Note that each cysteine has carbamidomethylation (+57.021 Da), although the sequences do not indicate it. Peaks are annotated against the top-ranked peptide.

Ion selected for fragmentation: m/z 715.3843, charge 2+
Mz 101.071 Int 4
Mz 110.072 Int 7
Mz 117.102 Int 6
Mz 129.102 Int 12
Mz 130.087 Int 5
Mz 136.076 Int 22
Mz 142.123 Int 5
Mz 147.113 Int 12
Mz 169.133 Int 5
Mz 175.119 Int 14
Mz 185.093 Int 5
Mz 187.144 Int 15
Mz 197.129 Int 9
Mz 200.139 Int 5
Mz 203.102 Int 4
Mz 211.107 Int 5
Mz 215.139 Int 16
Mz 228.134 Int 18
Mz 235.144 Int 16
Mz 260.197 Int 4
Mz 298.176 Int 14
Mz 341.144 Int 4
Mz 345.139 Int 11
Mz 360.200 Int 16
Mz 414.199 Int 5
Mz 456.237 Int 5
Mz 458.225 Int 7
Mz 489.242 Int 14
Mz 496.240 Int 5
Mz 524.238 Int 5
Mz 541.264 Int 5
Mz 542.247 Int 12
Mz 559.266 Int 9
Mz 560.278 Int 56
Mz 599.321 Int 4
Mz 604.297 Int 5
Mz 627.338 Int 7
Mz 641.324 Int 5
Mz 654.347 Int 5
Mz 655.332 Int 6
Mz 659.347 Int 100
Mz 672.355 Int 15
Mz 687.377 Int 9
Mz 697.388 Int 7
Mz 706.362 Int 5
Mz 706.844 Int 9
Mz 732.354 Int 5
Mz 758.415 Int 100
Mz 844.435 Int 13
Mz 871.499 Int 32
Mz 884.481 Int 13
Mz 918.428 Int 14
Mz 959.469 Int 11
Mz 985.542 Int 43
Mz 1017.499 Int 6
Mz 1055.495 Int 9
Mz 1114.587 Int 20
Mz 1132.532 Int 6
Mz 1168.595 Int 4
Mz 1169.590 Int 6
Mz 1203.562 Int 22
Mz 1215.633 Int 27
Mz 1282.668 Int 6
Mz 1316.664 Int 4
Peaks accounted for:
- y(1), 175.119
- y(3), 360.200
- y(4), 489.242
- y(5), 560.278
- y(6), 659.347
- y(7), 758.415
- y(8), 871.499
- y(9), 985.542
- y(10), 1114.587
- y(11), 1215.633
- b(2), 215.139
- b(5), 559.266
- b(6), 672.355
- b(2)-H2O, 197.129
- b(3)-H2O, 298.176
- b(5)-H2O, 541.264
- b(5)-NH3, 542.247
- b(6)-H2O, 654.347
- b(6)-NH3, 655.332
- a(2), 187.144
- int. TT-H2O, 185.093
- int. TT, 203.102
- int. TEN, 345.139
- int. TENL, 458.225
- imm. Q, 101.071
Likeliest peptide: LTTENLVVAEGQR (prob. 99%)
Precursor error: -2.2 ppm | Bonds covered: 10 of 12 | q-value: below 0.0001 | Observed mass: 1428.754 Da | Order not fixed by the main ion series: L1-T2, G11-Q12
Looks chimeric with: VQADVWQADDGVK, 2+, precursor 715.85. Ions: y(1) 147.113, b(2) 228.134, b(4) 414.199, y(6) 604.297, y(7) 732.354, y(8) 918.428, y(9) 1017.499, y(10) 1132.532, y(11) 1203.562

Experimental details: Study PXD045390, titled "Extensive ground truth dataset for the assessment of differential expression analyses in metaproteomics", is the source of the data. The protein sample was treated with trypsin for digestion. For these measurements the instrument was Orbitrap Exploris 480 and fragmentation was done by HCD.